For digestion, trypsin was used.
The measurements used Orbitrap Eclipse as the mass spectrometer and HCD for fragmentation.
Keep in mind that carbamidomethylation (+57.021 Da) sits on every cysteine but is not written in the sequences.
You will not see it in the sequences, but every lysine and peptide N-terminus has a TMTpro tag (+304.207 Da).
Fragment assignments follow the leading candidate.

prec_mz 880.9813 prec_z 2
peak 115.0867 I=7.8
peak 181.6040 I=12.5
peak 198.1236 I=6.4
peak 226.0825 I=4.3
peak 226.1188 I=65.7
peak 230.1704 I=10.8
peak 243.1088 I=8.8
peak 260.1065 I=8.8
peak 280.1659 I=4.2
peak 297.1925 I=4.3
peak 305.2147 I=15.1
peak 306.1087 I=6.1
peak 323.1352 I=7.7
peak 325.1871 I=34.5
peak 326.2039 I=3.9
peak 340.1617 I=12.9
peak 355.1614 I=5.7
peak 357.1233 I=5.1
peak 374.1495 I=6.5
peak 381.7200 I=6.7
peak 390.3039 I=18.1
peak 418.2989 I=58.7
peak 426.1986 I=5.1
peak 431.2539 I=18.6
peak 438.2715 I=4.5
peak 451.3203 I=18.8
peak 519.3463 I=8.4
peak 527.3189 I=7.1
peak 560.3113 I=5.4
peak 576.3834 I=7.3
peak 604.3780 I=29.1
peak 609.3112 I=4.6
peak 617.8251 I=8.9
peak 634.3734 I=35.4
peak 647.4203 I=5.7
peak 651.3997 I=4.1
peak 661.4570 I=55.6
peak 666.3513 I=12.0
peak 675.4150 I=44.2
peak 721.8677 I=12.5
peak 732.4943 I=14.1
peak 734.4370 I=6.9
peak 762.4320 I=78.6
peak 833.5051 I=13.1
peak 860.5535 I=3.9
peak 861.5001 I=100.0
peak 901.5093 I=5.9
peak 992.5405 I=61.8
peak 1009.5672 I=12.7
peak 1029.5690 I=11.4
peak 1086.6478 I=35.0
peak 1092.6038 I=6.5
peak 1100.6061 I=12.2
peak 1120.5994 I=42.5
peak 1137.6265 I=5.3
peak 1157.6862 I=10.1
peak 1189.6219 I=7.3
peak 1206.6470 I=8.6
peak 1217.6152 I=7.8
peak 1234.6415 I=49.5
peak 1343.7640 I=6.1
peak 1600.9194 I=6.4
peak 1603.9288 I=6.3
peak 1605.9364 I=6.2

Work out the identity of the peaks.
int(PQ-CO)	198.1236
int(PQ)	226.1188
int(QN)	243.1088
int(MQ)	260.1065
cleaved tag	305.2147
int(PQV)	325.1871
int(QNP)	340.1617
int(MQN)	374.1495
a1	390.3039
b1	418.2989
int(PQVL)	438.2715
b2	519.3463
y5	527.3189
b3	634.3734
a4	734.4370
b4	762.4320
a5	833.5051
b5	861.5001
b6	992.5405
a7	1092.6038
b7	1120.5994
a8	1206.6470
b8-NH3	1217.6152
b8	1234.6415

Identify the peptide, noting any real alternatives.
LTDQVMQNPQVLA
Reliability: firm
Other possibilities: none close

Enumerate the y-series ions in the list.
y5.

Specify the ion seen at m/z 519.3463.
The m/z 519.3463 peak is b2, meaning the first 2 residues (LT), charge 1+.

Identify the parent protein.
Nucleosome assembly protein 1-like 4 (Nap1l4, Q78ZA7), residues 27 to 39.